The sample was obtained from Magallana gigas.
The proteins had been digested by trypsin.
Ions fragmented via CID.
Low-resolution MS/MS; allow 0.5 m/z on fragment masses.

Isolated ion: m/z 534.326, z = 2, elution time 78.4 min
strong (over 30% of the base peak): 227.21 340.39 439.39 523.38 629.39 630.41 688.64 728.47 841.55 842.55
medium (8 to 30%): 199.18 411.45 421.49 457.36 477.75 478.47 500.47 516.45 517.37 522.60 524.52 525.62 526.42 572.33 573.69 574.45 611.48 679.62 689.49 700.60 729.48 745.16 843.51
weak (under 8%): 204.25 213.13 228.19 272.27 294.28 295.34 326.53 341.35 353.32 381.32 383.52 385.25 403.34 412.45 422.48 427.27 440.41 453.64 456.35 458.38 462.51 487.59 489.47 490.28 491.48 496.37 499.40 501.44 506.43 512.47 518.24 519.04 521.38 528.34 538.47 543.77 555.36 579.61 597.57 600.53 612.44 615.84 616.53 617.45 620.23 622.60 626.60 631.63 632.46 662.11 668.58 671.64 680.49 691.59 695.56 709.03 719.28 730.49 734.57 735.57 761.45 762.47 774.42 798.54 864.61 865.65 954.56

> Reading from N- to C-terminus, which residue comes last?
K (lysine).

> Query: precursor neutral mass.
Evaluating 2 × (m/z − 1.00728) gives 1066.637 Da.

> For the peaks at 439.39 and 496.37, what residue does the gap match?
Spacing 56.98 -> glycine (G), residue mass 57.02.

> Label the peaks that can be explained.
y9 (841.55), y7 (629.39), y8 (728.47), b2 (227.21), b4 (439.39), y9 isotope (842.55), b3 (340.39), y7 isotope (630.41), y9++ or b4-H2O (421.49), y5 (457.36), a2 (199.18), y8 isotope (729.48), a4 (411.45), y10++ (477.75), p-H2O++ (525.62), b6 (611.48), y6 (572.33), b5 (496.37), b9 (864.61), y5 isotope (458.38), y2 (204.25), y6-NH3 (555.36), y10 (954.56), b9 isotope (865.65)

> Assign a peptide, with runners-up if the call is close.
1. ILLVGDPGVGK (prob. 99%)

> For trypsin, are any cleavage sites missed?
Missed cleavages: none.

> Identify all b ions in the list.
b2, b3, b4, b5, b6 and b9.

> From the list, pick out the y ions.
y2, y5, y6, y7, y8, y9 and y10.